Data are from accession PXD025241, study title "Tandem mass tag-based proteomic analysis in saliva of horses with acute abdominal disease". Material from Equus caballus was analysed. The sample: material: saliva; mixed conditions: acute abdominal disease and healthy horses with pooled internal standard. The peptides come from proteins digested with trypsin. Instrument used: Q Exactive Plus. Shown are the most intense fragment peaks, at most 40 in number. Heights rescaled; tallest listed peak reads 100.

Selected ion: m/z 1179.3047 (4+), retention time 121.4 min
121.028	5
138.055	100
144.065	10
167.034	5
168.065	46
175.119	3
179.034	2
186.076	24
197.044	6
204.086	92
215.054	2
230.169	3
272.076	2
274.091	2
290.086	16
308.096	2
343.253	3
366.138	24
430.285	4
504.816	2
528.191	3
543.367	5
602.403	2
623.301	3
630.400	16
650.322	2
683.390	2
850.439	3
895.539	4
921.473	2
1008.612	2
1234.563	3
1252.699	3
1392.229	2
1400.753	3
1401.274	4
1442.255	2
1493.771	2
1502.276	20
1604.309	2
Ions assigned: no assignments
Putative peptide: unassigned